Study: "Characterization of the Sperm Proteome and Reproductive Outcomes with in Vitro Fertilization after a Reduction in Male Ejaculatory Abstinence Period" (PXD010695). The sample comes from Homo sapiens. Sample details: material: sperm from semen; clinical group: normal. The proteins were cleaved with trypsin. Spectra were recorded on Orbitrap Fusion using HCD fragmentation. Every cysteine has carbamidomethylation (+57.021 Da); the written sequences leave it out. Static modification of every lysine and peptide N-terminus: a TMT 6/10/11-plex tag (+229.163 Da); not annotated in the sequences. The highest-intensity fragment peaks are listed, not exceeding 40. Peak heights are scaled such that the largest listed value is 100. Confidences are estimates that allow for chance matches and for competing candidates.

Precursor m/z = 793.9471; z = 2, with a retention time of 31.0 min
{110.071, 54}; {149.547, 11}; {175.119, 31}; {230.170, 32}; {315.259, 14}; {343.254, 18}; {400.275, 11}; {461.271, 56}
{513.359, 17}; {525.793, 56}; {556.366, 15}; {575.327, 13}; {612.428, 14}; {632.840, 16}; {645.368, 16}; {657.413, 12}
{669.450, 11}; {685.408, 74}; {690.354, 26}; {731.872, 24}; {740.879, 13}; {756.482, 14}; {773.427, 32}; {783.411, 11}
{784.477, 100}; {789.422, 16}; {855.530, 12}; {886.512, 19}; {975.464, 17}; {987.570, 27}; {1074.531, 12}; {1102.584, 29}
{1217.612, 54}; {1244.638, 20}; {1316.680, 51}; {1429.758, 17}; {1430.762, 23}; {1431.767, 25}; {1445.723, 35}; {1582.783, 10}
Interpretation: LGLVGWVQNTDR
How sure: 99%
Competing matches: n/a
Modifications: only the fixed ones
Precursor mass error: +1.1 ppm
Backbone bonds with an ion: 7 of 11
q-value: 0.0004
Protein match: Acylphosphatase-1 (ACYP1, P07311)
Residues: 34-45
Species: Homo sapiens
Observed mass: 1585.880 Da
Fragment matches: 230.170 whole tag; 175.119 y1; 1244.638 y11; 343.254 b1; 513.359 b3; 975.464 y8; 612.428 b4; 315.259 a1; 855.530 b6; 1074.531 y9; 669.450 b5; 400.275 b2